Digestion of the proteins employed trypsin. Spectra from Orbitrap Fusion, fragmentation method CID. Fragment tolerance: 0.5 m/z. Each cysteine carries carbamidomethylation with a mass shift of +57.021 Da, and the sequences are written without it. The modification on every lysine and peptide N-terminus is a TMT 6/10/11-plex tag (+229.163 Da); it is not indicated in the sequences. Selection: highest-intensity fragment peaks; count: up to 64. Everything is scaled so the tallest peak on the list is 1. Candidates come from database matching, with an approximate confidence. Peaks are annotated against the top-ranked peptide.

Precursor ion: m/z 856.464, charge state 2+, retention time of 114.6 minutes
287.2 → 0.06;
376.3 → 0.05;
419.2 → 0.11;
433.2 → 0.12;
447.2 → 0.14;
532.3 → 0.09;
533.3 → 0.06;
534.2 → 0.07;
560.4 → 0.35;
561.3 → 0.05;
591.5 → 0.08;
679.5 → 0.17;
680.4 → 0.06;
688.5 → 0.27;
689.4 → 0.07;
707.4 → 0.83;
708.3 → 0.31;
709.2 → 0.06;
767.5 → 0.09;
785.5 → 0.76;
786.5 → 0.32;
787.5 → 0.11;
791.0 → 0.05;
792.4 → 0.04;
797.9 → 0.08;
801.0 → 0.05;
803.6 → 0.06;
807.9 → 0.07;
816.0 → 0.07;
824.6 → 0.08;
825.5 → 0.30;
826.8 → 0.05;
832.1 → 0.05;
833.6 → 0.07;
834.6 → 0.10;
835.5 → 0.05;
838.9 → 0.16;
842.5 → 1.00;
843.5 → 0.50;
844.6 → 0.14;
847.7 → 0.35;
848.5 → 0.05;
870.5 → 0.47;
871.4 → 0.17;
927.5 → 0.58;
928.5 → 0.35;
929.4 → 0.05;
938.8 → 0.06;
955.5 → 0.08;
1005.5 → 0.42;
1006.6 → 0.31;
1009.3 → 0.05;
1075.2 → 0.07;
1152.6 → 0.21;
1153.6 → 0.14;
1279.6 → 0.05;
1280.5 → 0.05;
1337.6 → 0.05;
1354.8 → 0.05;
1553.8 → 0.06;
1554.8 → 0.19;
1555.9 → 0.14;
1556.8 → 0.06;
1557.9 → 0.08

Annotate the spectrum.
376.3 (y1 +K), 433.2 (y2 +G), 534.2 (y3 +T), 591.5 (y4 +G), 688.5 (y5 +P), 785.5 (y6 +P), 842.5 (y7 +G), 1005.5 (y8 +Y), 1152.6 (y9 +F), 287.2 (b1 +G), 447.2 (b2 +C), 560.4 (b3 +L), 707.4 (b4 +F), 870.5 (b5 +Y), 927.5 (b6 +G), 1279.6 (b10), 767.5 (y6-H2O), 824.6 (y7-H2O), 825.5 (y7-NH3), 419.2 (a2), 532.3 (a3), 679.5 (a4), 847.7 (parent-H2O^2), 561.3 (b3 M+1), 708.3 (b4 M+1), 786.5 (y6 M+1), 843.5 (y7 M+1), 871.4 (b5 M+1), 928.5 (b6 M+1), 1006.6 (y8 M+1), 1153.6 (y9 M+1)

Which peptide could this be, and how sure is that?
GCLFYGPPGTGK
How sure: 0.99